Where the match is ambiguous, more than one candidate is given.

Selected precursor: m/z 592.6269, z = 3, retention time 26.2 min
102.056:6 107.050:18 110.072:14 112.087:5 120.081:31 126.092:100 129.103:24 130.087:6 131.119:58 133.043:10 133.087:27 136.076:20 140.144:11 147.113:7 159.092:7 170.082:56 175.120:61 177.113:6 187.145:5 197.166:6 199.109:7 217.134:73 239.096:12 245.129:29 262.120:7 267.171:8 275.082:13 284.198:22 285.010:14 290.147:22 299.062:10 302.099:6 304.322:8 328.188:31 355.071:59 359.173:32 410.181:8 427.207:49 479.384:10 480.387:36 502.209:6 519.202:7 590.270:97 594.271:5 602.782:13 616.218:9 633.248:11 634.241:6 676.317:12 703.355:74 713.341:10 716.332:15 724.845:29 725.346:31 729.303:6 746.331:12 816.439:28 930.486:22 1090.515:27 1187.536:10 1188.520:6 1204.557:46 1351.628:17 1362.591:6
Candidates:
1. LK[Malonyl]PFNC[Carbamidomethyl]NLLYHDR - 99%
Molecular formula: C79H118N22O23S | Error: +7.2 ppm | Cleavages seen: 11 of 12 | Precursor neutral mass: 1774.859 Da | Stretches of unproven order: L1-K2
Marked peaks:
- Imm-H, 110.07
- Imm-R-NH3, 112.09
- Imm-F, 120.08
- Imm-C(cam), 133.04
- Imm-Y, 136.08
- y1, 175.12
- int(PF-CO), 217.13
- int(PF), 245.13
- int(FN), 262.12
- int(NC[Carbamidomethyl]), 275.08
- y2, 290.15
- b2, 328.19
- int(PFN), 359.17
- y3-NH3, 410.18
- y3, 427.21
- int(NC[Carbamidomethyl]NL), 502.21
- int(PFNC[Carbamidomethyl]), 519.20
- y4, 590.27
- y9-NH3++, 594.27
- y9++, 602.78
- int(PFNC[Carbamidomethyl]N), 633.25
- int(PFNC[Carbamidomethyl]N) M+1, 634.24
- y10++, 676.32
- y5, 703.36
- y11-NH3++, 716.33
- y11++, 724.85
- y11++ M+1, 725.35
- int(PFNC[Carbamidomethyl]NL), 746.33
- y6, 816.44
- y7, 930.49
- y8, 1090.52
- y9-NH3, 1187.54
- y9-NH3 M+1, 1188.52
- y9, 1204.56
- y10, 1351.63

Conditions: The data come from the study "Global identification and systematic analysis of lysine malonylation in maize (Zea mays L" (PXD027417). The sample was sourced from Zea mays. The sample: strain: Qingnong-11; material: young leaves; time: four-leaf stage; setting: greenhouse, 25 °C; extract: anti-malonyllysine antibody enrichment of tryptic peptides. Cleaved with trypsin. Setup: Q Exactive Plus, HCD.